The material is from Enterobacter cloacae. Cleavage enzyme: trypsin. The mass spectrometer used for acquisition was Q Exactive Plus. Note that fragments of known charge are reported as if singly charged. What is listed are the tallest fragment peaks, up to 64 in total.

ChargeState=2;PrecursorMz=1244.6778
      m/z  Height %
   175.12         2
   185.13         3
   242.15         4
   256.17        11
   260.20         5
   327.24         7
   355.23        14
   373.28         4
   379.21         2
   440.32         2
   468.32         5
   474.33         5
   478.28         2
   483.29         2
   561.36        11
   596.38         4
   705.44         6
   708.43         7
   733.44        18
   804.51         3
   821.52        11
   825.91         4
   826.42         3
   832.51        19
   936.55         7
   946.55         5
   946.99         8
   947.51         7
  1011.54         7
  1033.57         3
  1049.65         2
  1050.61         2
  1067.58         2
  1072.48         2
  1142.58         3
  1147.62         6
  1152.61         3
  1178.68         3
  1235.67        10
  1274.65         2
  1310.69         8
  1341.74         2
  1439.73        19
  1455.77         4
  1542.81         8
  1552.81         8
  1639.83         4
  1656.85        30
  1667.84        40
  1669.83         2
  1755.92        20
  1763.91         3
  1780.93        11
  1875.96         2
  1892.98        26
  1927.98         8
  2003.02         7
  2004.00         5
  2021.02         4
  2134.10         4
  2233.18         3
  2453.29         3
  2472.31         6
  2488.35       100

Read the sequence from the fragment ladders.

Precursor (2+) at m/z 1244.6778: neutral mass 2487.341 Da.

Beginning at water plus a proton (19.018), read the y ions from the C-terminus:
y2 260.20: +241.18 = a gap that fits K + L/I (order open)
y3 373.28: +113.08 = L/I
y4 474.33: +101.05 = T
y5 561.36: +87.03 = S
y6 708.43: +147.07 = F
y7 821.52: +113.09 = L/I
y8 936.55: +115.03 = D
y10 1178.68: +242.13 = a gap that fits E + L/I, or K + N (order open)
y11 1341.74: +163.06 = Y
y12 1455.77: +114.03 = N
y13 1542.81: +87.04 = S
y14 1656.85: +114.04 = N
y15 1755.92: +99.07 = V
y16 1892.98: +137.06 = H
y17 2021.02: +128.04 = Q
y18 2134.10: +113.08 = L/I
y19 2233.18: +99.08 = V
Intact peptide (MH+) less the final y ion: 255.17 = a gap that fits R + V (order open)

b series, read from the N-terminus, starting from a proton (1.007):
b2 185.13: +184.12 = a gap that fits A + L/I (order open)
b3 256.17: +71.04 = A
b4 355.23: +99.06 = V
b5 468.32: +113.09 = L/I
b6 596.38: +128.06 = Q
b7 733.44: +137.06 = H
b8 832.51: +99.07 = V
b9 946.55: +114.04 = N
b10 1033.57: +87.02 = S
b11 1147.62: +114.05 = N
b12 1310.69: +163.07 = Y
b13 1439.73: +129.04 = E
b14 1552.81: +113.08 = L/I
b15 1667.84: +115.03 = D
b16 1780.93: +113.09 = L/I
b17 1927.98: +147.05 = F

That gives <184.12>AVLQHVNSNYELDLFSTL<241.18>; these steps do not settle the rest. L is written for L/I.

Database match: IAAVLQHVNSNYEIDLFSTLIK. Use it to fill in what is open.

184.12 Da is IA, whose residues add up to 184.121.
241.18 Da is IK, whose residues add up to 241.179.
Calculated mass 2487.337 Da; observed 2487.341 Da.

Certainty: 99%
Fragment assignments: 185.13 b2, 242.15 internal LQ, 256.17 b3, 260.20 y2, 327.24 a4, 355.23 b4, 373.28 y3, 379.21 internal LQH, 440.32 a5, 468.32 b5, 474.33 y4, 478.28 internal VLQH, 561.36 y5, 596.38 b6, 705.44 a7, 708.43 y6, 733.44 b7, 804.51 a8, 821.52 y7, 825.91 b15-NH3(2+), 832.51 b8, 936.55 y8, 946.55 b9, 946.99 y16(2+), 1033.57 b10, 1067.58 y18(2+), 1147.62 b11, 1152.61 y20(2+), 1178.68 y10, 1235.67 parent-H2O(2+), 1310.69 b12, 1341.74 y11, 1439.73 b13, 1455.77 y12, 1542.81 y13, 1552.81 b14, 1639.83 y14-NH3, 1656.85 y14, 1667.84 b15, 1755.92 y15, 1763.91 b16-NH3, 1780.93 b16, 1875.96 y16-NH3, 1892.98 y16, 1927.98 b17, 2003.02 y17-H2O, 2004.00 y17-NH3, 2021.02 y17, 2134.10 y18, 2233.18 y19, 2488.35 parent